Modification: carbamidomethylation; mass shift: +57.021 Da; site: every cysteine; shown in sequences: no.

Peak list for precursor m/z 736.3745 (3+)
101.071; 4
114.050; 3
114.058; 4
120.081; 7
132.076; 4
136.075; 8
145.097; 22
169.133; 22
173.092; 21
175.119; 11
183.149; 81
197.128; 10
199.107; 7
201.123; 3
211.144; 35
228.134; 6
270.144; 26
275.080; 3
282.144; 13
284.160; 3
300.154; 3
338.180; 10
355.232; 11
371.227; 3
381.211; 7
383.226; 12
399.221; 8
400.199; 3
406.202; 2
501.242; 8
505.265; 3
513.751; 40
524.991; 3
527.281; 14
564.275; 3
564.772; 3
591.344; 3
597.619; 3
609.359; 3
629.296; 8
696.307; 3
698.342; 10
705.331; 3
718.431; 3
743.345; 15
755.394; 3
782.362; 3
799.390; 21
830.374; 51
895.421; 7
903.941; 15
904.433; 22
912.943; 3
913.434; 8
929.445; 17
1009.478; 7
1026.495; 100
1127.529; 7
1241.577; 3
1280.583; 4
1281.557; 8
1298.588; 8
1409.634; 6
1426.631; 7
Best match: TAPIPTTVQGNTPVSNQYYR
ID confidence: 99%
PTMs: none
Calculated mass: 2206.1018 Da
Cleavages seen: 14 of 19
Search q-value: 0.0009
Annotation: [(101.071, "immonium Q"), (136.075, "immonium Y"), (145.097, "a2+"), (169.133, "PV-CO internal"), (173.092, "b2+"), (175.119, "y1+"), (183.149, "PI-CO internal"), (197.128, "PV internal"), (199.107, "PT internal"), (201.123, "TV internal"), (211.144, "PI internal"), (228.134, "VQ internal"), (270.144, "b3+"), (282.144, "PTT-H2O internal"), (284.160, "PVS internal"), (300.154, "PTT internal"), (338.180, "y2+"), (355.232, "a4+"), (383.226, "b4+"), (399.221, "PTTV internal"), (501.242, "y3+"), (513.751, "y8++"), (527.281, "PTTVQ internal"), (564.275, "y9++"), (564.772, "y9++ M+1"), (609.359, "PIPTTV internal"), (629.296, "y4+"), (705.331, "y12-NH3++"), (743.345, "y5+"), (830.374, "y6+"), (903.941, "y16-H2O++"), (904.433, "y16-NH3++"), (912.943, "y16++"), (929.445, "y7+"), (1009.478, "y8-NH3+"), (1026.495, "y8+"), (1127.529, "y9+"), (1241.577, "y10+"), (1280.583, "y11-H2O+"), (1298.588, "y11+"), (1409.634, "y12-NH3+")]

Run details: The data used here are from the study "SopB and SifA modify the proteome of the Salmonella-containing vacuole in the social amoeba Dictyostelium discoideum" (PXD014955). Organisms in this study: Dictyostelium discoideum and Salmonella enterica subsp. enterica serovar Typhimurium str. 14028S. Experimental condition: fraction: gel slice 1. The proteins were cleaved with trypsin. Fragmentation: HCD; instrument: Q Exactive.